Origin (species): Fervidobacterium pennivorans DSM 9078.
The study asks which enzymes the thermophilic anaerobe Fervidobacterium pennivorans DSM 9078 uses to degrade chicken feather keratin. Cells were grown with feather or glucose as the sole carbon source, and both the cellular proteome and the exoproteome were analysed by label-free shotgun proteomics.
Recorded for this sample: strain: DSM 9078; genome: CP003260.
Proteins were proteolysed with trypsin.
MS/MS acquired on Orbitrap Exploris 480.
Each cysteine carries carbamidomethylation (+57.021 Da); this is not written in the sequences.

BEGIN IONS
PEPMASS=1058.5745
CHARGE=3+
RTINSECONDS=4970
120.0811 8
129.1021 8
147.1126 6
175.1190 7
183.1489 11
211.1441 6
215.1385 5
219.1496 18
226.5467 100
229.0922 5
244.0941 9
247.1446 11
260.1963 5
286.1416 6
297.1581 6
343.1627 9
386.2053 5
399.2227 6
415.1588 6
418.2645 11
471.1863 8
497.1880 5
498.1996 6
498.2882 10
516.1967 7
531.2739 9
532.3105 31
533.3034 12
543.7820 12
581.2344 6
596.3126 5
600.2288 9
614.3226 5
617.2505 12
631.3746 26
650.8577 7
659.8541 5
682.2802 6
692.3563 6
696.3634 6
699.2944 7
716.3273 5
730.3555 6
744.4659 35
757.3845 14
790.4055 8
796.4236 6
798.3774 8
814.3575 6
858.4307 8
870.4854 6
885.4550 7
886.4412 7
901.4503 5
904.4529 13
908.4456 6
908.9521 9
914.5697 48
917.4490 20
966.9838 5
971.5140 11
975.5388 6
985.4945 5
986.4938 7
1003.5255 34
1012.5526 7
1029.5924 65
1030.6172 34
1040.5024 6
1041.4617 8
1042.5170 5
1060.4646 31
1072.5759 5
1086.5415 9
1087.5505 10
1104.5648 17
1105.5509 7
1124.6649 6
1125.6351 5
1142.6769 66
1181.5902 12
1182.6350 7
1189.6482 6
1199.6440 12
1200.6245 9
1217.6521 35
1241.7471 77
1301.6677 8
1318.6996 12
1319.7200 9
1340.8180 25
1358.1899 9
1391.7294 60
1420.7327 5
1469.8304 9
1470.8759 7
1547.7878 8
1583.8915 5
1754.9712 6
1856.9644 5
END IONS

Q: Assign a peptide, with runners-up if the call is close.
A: VFTGQKENVTITTGNNEVVIDGILVNGTLK
Match probability: 0.99

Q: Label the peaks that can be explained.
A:
ion	m/z
y12	1241.7471
y11	1142.6769
y10	1029.5924
y9	914.5697
y7	744.4659
b11	1217.6521
b9	1003.5255
y5	532.3105
y6	631.3746
y13	1340.8180
b17^2	917.4490
a2	219.1496
b10	1104.5648
b8	904.4529
b12	1318.6996
b10-H2O^2	543.7820
b11-H2O	1199.6440
b2	247.1446
y4	418.2645
b10-NH3	1087.5505
int ENV	343.1627
y14	1469.8304
int EN	244.0941
b10-H2O	1086.5415
b17-NH3^2	908.9521
b11-NH3	1200.6245
b12-NH3	1301.6677
y1-H2O	129.1021
immonium F	120.0811
b7	790.4055
b9-NH3	986.4938
b8-H2O	886.4412
b12-H2O^2	650.8577
y10-NH3	1012.5526
y1	147.1126
int IDG	286.1416
y11-H2O	1124.6649
int GNNE	415.1588
int IDGI	399.2227
b17-H2O^2	908.4456
y17	1754.9712
b9-H2O	985.4945
int TI	215.1385
int NN	229.0922
y15	1583.8915
b18^2	966.9838
y2	260.1963
y11-NH3	1125.6351
int QKE	386.2053
b12^2	659.8541

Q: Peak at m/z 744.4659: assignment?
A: For m/z 744.4659, the assignment is y7: the last 7 residues (LVNGTLK), charge 1+.

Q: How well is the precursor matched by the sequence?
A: Against the calculated m/z of 1058.5733, the error is +1.2 ppm.